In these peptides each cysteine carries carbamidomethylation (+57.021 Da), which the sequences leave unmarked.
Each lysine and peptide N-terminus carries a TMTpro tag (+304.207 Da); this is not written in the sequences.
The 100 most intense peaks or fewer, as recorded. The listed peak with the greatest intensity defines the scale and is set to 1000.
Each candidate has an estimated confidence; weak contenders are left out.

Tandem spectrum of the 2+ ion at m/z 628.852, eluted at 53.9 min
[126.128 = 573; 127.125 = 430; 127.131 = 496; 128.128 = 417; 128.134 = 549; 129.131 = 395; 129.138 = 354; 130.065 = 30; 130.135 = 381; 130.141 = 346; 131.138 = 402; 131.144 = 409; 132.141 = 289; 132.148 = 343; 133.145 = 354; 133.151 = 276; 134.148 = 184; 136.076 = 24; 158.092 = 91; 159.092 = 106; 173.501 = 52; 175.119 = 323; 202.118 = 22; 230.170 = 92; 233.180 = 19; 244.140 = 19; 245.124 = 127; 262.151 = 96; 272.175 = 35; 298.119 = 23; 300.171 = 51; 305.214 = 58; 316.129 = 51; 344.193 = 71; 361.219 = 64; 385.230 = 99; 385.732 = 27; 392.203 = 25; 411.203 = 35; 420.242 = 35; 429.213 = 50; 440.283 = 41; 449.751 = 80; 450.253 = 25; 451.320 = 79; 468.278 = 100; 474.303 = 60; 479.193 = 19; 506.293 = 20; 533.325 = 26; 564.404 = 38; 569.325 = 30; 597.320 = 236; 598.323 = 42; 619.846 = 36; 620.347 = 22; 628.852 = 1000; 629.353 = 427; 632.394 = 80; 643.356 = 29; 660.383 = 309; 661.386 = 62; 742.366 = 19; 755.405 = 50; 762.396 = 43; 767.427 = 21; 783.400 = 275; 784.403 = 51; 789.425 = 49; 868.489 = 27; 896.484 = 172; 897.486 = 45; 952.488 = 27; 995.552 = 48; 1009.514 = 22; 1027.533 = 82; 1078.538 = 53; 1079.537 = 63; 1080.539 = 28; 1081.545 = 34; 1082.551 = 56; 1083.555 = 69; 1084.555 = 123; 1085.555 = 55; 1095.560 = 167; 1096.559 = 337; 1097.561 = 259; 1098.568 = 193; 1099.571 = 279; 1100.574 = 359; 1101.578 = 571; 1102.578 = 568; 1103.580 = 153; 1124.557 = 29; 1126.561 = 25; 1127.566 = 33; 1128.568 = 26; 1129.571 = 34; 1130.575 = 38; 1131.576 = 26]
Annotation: reporter at 126.128 | reporter at 127.125 | reporter at 127.131 | reporter at 128.128 | reporter at 128.134 | reporter at 129.131 | reporter at 129.138 | reporter at 130.135 | reporter at 130.141 | reporter at 131.138 | reporter at 131.144 | reporter at 132.141 | reporter at 132.148 | reporter at 133.145 | reporter at 133.151 | reporter at 134.148 | imm(Y) at 136.076 | y1-NH3 at 158.092 | imm(W) at 159.092 | y1 at 175.119 | y2-H2O at 244.140 | y2-NH3 at 245.124 | y2 at 262.151 | tag ion at 305.214 | y3-NH3 at 344.193 | y3 at 361.219 | internal EWL-H2O at 411.203 | internal EWL at 429.213 | a1 at 440.283 | b1 at 468.278 | y4 at 474.303 | a2 at 569.325 | b2 at 597.320 | b2 M+1 at 598.323 | prec-H2O++ at 619.846 | prec-H2O++ M+1 at 620.347 | prec++ at 628.852 | prec++ M+1 at 629.353 | y5-NH3 at 643.356 | y5 at 660.383 | y5 M+1 at 661.386 | a3 at 755.405 | b3 at 783.400 | b3 M+1 at 784.403 | y6 at 789.425 | a4 at 868.489 | b4 at 896.484 | b4 M+1 at 897.486 | b5 at 995.552
Proposed peptides:
1. YEWLVSR - confident, 99%
Modifications: only the fixed ones
Formula: C53[13C]7H90N12[15N]2O15
Explained intensity: 69%
Backbone bonds with an ion: 6 of 6
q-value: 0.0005

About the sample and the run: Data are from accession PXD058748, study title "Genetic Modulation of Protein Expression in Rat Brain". The sample was sourced from Rattus norvegicus. Recorded for this sample: material: whole brain. Protein cleavage by trypsin. The instrument was Orbitrap Fusion, and the fragmentation method was HCD.